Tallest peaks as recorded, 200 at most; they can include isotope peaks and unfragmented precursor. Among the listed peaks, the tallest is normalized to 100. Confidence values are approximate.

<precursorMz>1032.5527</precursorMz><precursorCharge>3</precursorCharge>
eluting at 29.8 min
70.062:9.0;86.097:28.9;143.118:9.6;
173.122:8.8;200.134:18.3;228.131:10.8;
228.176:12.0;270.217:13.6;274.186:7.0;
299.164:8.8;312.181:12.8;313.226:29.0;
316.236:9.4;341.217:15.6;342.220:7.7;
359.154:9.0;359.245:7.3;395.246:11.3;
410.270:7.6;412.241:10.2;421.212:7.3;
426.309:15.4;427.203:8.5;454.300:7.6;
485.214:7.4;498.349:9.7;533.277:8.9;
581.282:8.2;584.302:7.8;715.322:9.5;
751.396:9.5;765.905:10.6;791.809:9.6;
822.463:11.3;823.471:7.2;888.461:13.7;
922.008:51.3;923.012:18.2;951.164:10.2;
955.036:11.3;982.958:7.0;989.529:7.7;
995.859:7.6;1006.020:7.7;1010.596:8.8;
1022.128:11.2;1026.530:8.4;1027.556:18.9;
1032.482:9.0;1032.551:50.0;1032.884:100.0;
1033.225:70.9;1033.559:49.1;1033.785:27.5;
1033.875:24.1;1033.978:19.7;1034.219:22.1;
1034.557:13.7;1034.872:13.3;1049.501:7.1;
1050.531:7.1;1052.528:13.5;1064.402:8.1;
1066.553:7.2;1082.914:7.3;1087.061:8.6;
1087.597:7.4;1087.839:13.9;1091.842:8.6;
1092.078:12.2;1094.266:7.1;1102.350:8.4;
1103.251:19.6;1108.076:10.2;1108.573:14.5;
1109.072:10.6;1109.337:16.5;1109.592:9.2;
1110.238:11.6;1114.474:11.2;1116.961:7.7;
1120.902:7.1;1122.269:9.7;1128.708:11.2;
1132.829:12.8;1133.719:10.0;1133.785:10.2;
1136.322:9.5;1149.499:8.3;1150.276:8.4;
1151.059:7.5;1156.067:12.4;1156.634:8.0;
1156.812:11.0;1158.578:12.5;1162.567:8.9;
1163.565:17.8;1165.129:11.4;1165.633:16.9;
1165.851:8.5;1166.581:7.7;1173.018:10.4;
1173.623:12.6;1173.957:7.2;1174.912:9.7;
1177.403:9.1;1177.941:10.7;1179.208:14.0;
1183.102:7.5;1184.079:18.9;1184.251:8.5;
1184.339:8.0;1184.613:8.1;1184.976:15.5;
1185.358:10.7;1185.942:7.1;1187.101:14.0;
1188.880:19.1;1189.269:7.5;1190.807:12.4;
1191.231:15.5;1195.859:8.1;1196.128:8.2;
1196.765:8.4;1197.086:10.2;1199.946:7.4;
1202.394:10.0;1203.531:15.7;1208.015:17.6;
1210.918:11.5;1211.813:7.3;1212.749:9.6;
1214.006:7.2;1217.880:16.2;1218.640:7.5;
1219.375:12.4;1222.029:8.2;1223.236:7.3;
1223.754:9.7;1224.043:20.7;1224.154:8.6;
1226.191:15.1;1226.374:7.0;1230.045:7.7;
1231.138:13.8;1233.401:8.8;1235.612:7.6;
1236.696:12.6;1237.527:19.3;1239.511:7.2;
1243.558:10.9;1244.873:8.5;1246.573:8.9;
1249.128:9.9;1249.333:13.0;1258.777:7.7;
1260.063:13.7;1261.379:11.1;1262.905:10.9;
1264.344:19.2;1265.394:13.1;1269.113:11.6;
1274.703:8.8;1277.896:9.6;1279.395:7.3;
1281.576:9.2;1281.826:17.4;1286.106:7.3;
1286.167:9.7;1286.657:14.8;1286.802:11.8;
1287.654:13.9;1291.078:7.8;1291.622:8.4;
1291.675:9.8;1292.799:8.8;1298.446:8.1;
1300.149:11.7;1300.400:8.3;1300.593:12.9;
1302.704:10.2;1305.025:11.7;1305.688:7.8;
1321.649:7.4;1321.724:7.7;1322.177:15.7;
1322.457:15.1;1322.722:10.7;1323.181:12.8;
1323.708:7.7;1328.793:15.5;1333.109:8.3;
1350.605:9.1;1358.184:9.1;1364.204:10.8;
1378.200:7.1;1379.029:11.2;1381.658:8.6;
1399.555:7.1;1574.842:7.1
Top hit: IGGILANELSVDEAALHAAVIAINEAIDHR (60%); or something unlisted (40%)
Neutral mass: 3094.636 Da
Ions assigned: 312.181 is y2, 427.203 is y3, 1321.724 is y12, 1108.076 is y21²⁺, 1286.167 is y24²⁺, 1378.200 is y26²⁺, 228.131 is b3, 341.217 is b4, 454.300 is b5, 1006.020 is y19-H2O²⁺, 751.396 is b8-NH3, 143.118 is a2, 313.226 is a4, 426.309 is a5, 1026.530 is p-H2O³⁺, 1032.551 is p³⁺, 86.097 is immonium L/I, 342.220 is b4 iso1, 1032.884 is p³⁺ iso1, 1033.225 is p³⁺ iso2, 1033.559 is p³⁺ iso3, 1108.573 is y21²⁺ iso1, 1109.072 is y21²⁺ iso2, 1322.722 is y12 iso1

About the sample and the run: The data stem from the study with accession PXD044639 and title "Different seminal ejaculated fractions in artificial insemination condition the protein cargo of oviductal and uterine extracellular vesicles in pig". This one is from Sus scrofa domesticus. The sample: strain: Large White x Landrace crossbred sows; time: day 6 after onset of estrus or insemination; method: Agilent 6550 Q-TOF, reversed-phase C18, positive ESI, auto MS/MS. Protein digestion was performed with trypsin. Precursor fragmentation: CID.